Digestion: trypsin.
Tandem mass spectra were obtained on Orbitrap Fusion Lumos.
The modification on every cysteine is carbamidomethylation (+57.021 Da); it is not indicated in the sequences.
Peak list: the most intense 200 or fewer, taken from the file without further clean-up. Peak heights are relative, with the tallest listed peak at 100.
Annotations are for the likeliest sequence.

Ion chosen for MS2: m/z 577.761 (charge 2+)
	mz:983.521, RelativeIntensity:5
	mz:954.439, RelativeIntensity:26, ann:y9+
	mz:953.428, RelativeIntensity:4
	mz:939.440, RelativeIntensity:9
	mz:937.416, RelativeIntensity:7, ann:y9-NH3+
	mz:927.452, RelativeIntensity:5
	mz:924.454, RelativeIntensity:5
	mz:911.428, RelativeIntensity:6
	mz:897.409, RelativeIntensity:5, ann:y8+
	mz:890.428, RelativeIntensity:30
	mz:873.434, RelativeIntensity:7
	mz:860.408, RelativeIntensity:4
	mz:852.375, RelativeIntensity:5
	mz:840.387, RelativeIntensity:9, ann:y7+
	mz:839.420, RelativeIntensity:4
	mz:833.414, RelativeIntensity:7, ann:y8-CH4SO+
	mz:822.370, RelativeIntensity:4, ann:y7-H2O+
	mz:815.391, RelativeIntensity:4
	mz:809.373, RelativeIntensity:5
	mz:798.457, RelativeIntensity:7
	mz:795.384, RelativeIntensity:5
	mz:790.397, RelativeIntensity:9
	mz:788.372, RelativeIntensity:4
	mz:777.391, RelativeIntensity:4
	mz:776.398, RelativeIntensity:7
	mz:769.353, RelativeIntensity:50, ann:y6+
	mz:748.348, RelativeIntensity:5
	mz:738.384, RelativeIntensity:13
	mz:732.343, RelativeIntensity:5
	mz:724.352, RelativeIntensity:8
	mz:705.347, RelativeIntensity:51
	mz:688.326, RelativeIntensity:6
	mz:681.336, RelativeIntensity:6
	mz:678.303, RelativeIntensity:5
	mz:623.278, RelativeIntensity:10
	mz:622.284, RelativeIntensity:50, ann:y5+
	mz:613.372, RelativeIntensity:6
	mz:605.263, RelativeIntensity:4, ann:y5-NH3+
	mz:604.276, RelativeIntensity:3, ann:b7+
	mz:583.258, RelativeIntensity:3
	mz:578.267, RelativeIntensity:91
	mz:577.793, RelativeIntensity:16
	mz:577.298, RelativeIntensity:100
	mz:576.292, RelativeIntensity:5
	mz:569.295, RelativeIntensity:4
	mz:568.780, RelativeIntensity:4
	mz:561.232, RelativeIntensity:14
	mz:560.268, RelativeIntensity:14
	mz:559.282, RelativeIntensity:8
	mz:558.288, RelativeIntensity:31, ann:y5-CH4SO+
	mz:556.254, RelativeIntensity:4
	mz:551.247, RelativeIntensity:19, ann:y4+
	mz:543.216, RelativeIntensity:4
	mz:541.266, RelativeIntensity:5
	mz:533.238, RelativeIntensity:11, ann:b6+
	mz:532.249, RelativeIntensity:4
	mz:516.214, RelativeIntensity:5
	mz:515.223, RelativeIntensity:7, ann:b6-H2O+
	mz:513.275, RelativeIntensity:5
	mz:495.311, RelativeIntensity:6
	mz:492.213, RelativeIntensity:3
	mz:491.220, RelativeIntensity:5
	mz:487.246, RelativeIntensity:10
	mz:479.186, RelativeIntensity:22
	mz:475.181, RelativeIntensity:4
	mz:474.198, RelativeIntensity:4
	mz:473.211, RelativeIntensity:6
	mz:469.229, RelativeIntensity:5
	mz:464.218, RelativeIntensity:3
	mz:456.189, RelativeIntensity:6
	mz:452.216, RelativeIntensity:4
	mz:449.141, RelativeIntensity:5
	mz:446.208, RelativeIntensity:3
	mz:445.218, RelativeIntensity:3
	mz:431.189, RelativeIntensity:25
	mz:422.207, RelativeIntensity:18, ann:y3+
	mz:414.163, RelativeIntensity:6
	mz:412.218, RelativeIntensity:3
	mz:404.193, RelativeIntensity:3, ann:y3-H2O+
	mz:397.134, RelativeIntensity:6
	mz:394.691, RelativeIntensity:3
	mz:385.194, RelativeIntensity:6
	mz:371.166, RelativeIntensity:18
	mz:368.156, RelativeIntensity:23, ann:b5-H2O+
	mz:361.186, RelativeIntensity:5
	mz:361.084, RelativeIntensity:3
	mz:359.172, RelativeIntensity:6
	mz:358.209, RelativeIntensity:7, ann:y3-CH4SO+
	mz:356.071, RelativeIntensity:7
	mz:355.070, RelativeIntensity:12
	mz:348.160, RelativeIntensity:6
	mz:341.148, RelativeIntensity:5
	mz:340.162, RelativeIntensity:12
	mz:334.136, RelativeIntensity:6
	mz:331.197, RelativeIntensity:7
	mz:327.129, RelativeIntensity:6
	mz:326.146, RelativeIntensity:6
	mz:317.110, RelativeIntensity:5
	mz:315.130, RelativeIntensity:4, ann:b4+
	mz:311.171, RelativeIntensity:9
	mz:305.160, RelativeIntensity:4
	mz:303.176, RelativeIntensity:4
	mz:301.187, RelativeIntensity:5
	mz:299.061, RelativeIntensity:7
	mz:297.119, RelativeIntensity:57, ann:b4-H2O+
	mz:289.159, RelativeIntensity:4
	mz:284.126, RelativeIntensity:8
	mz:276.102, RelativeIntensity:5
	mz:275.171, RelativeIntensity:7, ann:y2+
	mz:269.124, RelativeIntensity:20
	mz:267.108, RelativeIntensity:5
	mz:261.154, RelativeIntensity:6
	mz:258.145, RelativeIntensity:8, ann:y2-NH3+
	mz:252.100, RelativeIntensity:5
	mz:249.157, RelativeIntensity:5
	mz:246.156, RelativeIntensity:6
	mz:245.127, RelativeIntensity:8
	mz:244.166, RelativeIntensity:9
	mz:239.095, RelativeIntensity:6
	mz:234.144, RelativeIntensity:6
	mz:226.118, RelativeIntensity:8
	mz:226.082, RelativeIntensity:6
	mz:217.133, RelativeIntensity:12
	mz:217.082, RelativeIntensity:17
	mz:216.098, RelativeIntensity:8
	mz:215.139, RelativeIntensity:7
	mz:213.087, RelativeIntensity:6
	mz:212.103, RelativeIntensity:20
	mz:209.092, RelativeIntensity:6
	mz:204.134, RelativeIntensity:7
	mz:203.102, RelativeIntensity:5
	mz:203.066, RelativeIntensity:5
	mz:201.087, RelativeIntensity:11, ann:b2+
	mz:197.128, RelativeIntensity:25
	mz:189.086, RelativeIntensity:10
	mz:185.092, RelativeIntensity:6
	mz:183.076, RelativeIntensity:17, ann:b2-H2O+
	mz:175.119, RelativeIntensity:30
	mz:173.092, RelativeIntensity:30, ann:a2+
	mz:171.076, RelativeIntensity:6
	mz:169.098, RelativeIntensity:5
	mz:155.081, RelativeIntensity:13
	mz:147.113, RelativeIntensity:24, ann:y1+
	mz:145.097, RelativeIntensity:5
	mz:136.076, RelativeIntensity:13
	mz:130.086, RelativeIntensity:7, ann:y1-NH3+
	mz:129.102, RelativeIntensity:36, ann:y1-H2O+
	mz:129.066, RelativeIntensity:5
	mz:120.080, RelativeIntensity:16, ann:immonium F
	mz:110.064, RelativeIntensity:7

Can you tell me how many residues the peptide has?
It contains 11 residues.

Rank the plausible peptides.
EAGGAFAEM(+15.99)QK (prob. 99%)

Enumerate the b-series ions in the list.
b2, b4, b6 and b7.